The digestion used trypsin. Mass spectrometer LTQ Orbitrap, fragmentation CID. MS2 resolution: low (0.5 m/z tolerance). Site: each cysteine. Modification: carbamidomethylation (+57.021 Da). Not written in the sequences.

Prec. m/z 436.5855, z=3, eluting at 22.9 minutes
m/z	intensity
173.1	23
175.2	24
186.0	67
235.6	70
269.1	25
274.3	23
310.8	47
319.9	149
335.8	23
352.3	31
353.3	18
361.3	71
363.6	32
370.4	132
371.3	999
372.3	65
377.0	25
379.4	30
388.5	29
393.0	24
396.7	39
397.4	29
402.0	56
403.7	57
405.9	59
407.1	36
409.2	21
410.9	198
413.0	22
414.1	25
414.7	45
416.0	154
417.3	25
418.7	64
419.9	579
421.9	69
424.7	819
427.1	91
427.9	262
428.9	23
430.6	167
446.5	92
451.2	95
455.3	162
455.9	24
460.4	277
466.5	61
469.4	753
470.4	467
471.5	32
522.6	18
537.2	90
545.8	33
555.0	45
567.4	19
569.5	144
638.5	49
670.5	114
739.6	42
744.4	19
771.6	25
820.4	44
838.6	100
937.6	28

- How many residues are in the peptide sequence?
  Number of residues: 12.

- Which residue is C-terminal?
  Arginine [R].

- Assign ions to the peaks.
  175.2 -> y1; 274.3 -> y2; 371.3 -> y3; 470.4 -> y4; 569.5 -> y5; 670.5 -> y6; 335.8 -> y6^2+; 771.6 -> y7; 421.9 -> y8^2+; 555.0 -> y10^2+; 466.5 -> b4; 638.5 -> b6; 319.9 -> b6^2+; 739.6 -> b7; 370.4 -> b7^2+; 838.6 -> b8; 419.9 -> b8^2+; 937.6 -> b9; 469.4 -> b9^2+; 410.9 -> b8-H2O^2+; 460.4 -> b9-H2O^2+; 430.6 -> p-H2O^3+; 372.3 -> y3 13C; 471.5 -> y4 13C

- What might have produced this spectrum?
  AKEHATTVVPVR
Certainty: confident

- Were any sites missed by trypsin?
  Cleavage did not occur after K2; the total is 1.

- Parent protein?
  Nitrogenase protein alpha chain (nifD, Q1M7Z3), residues 181 to 192.

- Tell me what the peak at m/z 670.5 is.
  m/z 670.5 = y6; the last 6 residues (TVVPVR), charge 1+.